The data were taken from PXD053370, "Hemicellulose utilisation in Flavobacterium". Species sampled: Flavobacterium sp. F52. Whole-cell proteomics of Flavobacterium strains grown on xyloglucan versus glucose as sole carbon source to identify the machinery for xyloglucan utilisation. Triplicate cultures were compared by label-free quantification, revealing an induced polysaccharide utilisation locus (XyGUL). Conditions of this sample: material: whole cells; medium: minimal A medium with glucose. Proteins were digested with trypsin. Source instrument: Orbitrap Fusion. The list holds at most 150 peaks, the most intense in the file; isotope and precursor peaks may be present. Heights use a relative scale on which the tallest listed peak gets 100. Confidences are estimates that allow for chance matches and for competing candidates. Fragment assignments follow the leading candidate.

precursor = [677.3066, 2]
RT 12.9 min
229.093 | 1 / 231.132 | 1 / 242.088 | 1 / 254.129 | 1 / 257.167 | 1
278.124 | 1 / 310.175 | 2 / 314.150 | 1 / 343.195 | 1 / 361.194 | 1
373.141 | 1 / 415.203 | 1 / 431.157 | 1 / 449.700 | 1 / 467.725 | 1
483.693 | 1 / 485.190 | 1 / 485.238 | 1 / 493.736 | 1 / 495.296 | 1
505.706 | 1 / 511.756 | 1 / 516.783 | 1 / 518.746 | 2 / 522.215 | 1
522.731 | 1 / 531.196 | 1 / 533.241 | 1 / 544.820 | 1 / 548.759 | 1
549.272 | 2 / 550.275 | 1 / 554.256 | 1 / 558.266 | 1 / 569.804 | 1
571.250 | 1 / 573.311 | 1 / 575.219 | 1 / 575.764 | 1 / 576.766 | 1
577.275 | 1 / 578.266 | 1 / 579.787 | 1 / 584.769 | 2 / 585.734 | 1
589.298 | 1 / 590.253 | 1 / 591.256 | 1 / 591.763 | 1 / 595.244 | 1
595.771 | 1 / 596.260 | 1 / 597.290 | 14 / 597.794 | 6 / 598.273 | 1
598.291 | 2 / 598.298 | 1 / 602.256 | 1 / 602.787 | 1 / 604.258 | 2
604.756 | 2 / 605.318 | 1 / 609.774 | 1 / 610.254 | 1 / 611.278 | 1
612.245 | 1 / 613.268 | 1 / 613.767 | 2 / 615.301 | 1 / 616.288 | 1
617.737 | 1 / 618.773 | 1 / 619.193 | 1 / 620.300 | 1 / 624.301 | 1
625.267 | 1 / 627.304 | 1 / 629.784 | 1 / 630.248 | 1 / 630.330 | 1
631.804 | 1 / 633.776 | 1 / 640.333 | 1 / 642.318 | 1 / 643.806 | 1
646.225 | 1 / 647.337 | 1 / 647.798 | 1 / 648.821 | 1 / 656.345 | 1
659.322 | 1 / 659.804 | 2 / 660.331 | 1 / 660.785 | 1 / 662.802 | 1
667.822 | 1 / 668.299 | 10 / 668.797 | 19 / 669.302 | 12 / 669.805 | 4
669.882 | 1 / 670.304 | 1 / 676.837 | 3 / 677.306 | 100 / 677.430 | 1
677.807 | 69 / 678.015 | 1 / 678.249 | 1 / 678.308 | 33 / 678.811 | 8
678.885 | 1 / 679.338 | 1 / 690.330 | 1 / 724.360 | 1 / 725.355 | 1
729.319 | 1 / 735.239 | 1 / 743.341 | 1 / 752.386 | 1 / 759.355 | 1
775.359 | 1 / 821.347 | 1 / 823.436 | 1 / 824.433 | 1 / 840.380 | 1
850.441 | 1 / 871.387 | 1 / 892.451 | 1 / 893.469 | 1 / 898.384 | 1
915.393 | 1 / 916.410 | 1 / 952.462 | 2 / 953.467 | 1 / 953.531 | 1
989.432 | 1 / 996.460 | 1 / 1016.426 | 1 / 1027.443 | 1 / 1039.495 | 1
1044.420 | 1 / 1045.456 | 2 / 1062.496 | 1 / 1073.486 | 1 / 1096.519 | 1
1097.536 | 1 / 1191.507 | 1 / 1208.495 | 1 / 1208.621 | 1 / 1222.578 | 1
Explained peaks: y(2) at 310.175 | y(7)-H2O++ at 467.725 | b(9)++ at 522.731 | b(5) at 531.196 | y(9)++ at 548.759 | b(10)-H2O++ at 595.244 | y(10)++ at 597.290 | y(10)++ isotope at 597.794 | y(10)++ 2nd isotope at 598.291 | y(10)++ 2nd isotope at 598.298 | a(6) at 602.256 | b(10)++ at 604.258 | b(10)++ isotope at 604.756 | b(6)-H2O at 612.245 | b(6) at 630.248 | parent-H2O++ at 668.299 | parent-NH3++ at 668.797 | parent-NH3++ isotope at 669.302 | parent-NH3++ 2nd isotope at 669.805 | parent-NH3++ 3rd isotope at 670.304 | parent++ at 677.306 | parent++ isotope at 677.807 | parent++ 2nd isotope at 678.308 | parent++ 3rd isotope at 678.811 | y(5) at 724.360 | y(6) at 823.436 | y(6) isotope at 824.433 | b(8)-NH3 at 898.384 | b(8) at 915.393 | y(7) at 952.462 | y(7) isotope at 953.467 | y(8) at 1039.495 | b(9) at 1044.420 | y(9) at 1096.519
Candidates, best first:
- C[Carbamidomethyl]PGSEVREEYK - confident
Modified residues: carbamidomethylation on C1; Molecular formula: C56H88N16O21S; Matched intensity: 77%; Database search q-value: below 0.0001; Source protein: Ketol-acid reductoisomerase (NADP(+)) (ilvC, A0A444VYI4); Protein positions: 156-166; Precursor neutral mass: 1352.599 Da; Stretches of unproven order: R7-E8